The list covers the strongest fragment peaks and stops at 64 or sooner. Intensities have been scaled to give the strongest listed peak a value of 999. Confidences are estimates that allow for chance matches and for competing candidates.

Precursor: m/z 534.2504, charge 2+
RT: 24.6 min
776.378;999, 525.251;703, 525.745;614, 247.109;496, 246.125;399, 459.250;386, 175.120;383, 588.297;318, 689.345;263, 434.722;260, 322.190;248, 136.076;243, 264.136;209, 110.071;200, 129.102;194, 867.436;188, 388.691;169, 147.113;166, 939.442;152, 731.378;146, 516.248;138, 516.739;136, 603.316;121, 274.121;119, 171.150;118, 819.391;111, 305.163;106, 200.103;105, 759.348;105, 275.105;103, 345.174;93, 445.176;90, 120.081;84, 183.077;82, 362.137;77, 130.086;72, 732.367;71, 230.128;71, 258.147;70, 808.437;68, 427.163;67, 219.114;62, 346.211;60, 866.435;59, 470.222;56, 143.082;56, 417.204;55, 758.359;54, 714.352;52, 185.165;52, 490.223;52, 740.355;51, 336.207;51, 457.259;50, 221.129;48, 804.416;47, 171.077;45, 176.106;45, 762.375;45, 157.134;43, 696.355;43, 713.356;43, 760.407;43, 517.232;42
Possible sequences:
1. QYSTEHFR, very high, 99%
Formula: C47H66N14O15; Monoisotopic mass: 1066.4832 Da; Mass error: +2.8 ppm; Matched intensity: 57%; Cleavages seen: 7 of 7; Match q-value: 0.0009; Observed mass: 1066.486 Da
Ion assignments: 110.071 -> Imm-H, 120.081 -> Imm-F, 136.076 -> Imm-Y, 175.120 -> y1+, 264.136 -> a2+, 274.121 -> b2-H2O+, 275.105 -> b2-NH3+, 305.163 -> y2-NH3+, 322.190 -> y2+, 345.174 -> y5++, 362.137 -> b3-NH3+, 388.691 -> y6++, 459.250 -> y3+, 470.222 -> y7++, 525.251 -> p-H2O++, 525.745 -> p-NH3++, 588.297 -> y4+, 689.345 -> y5+, 758.359 -> y6-H2O+, 759.348 -> y6-NH3+, 776.378 -> y6+, 939.442 -> y7+

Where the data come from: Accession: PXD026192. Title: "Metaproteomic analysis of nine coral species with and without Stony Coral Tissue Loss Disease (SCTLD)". Sample conditions: organism: Pseudodiploria strigosa; material: coral nubbin (tissue with skeleton). Digestion of the proteins employed trypsin. The mass spectrometer used for acquisition was Orbitrap Fusion Lumos.